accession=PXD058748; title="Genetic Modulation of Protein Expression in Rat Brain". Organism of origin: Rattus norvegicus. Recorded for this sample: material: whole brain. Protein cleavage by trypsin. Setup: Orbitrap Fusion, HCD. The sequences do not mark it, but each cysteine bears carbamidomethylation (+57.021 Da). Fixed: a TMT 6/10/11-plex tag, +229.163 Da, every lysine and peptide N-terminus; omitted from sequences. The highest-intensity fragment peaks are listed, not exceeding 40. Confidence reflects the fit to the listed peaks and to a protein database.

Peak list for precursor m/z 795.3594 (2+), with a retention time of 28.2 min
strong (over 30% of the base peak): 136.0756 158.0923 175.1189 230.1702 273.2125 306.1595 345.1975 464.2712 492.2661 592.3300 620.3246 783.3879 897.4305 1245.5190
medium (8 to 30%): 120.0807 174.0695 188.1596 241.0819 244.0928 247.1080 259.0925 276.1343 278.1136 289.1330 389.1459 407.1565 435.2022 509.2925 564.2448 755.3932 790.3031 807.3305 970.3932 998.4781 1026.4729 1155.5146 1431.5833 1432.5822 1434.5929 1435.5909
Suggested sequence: DFQYNEEEMR - 99%
Calculated mass: 1588.7031 Da | Precursor mass error: +0.7 ppm | Explained intensity: 87% | Cleavages seen: 9 of 9 | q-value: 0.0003 | Neutral mass: 1588.704 Da
What each peak is: b3 620.32, b1 345.20, y2 306.16, y1 175.12, y9 1245.52, b2 492.27, tag ion 230.17, b4 783.39, b5 897.43, a2 464.27, a3 592.33, y1-17 158.09, imm Y 136.08, y2-17 289.13, imm F 120.08, y4 564.24, int. FQ 276.13, b6 1026.47, a4 755.39, y3 435.20, y7 970.39, int. NE 244.09, int. EE-18 241.08, a6 998.48, b7 1155.51, int. YN 278.11, int. YNE-18 389.15, int. EE 259.09, y6-17 790.30, int. YNE 407.16, y6 807.33